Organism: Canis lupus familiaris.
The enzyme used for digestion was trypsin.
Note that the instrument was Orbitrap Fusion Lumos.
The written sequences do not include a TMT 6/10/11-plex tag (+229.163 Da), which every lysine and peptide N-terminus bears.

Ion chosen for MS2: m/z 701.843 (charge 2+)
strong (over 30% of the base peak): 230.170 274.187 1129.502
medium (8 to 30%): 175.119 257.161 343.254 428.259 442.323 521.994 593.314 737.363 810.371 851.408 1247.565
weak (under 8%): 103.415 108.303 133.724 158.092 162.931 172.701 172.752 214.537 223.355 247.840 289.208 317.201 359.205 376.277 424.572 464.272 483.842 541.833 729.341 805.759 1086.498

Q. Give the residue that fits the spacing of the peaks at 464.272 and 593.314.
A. Delta = 129.042; match: glutamate (E) (residue mass 129.043).

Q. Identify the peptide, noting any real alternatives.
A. SFEGSNYDVR - firm

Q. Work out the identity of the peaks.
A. 158.092 [y(1)-NH3]; 175.119 [y(1)]; 230.170 [tag ion]; 257.161 [y(2)-NH3]; 274.187 [y(2)]; 289.208 [a(1)]; 317.201 [b(1)]; 464.272 [b(2)]; 593.314 [b(3)]; 737.363 [b(5)]; 810.371 [y(7)]; 851.408 [b(6)]; 1086.498 [y(9)]; 1129.502 [b(8)]